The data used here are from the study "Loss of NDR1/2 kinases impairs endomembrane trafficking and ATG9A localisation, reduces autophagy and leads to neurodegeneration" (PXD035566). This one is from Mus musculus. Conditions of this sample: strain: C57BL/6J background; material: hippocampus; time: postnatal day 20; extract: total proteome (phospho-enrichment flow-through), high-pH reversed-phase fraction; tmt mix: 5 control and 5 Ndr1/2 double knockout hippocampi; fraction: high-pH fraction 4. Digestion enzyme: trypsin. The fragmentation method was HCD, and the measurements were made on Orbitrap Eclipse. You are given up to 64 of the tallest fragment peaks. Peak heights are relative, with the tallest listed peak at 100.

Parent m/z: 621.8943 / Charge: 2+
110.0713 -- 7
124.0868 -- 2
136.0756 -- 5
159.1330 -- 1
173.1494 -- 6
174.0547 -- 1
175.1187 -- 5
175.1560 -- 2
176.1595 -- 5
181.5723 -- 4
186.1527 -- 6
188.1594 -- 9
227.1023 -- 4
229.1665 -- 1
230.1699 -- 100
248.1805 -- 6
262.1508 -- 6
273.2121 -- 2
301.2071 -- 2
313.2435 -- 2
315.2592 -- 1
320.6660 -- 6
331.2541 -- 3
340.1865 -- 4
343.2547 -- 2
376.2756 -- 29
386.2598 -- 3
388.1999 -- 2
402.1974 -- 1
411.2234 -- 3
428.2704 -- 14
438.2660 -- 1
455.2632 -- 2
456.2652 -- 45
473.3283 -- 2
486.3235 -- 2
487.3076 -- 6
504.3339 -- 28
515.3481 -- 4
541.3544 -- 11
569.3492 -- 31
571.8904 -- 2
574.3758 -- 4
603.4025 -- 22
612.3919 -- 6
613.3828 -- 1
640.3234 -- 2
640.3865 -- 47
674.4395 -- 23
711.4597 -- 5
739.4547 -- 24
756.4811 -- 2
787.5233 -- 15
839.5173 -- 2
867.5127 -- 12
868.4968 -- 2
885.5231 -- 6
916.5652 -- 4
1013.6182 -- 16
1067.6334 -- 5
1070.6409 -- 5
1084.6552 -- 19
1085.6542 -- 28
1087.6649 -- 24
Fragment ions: 376.2756 is y1 +K(+229.16), 504.3339 is y2 +Q, 603.4025 is y3 +V, 674.4395 is y4 +A, 787.5233 is y5 +L, 916.5652 is y6 +E, 456.2652 is b2 +(+229.16)-PE, 569.3492 is b3 +L, 640.3865 is b4 +A, 739.4547 is b5 +V, 867.5127 is b6 +Q, 486.3235 is y2-H2O, 487.3076 is y2-NH3, 428.2704 is a2, 541.3544 is a3, 612.3919 is a4, 711.4597 is a5, 839.5173 is a6, 613.3828 is precursor-NH3²⁺, 230.1699 is intact tag
First choice: (+229.16)-PELAVQK(+229.16)
Conf.: very high, 99%
Formula: C51[13C]8H101N11[15N]2O15
Precursor error: -0.7 ppm
Matched intensity: 65%
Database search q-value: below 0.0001
From protein: 26S proteasome non-ATPase regulatory subunit 7 (Psmd7, P26516)
Measured neutral mass: 1241.774 Da
Stretches of unproven order: none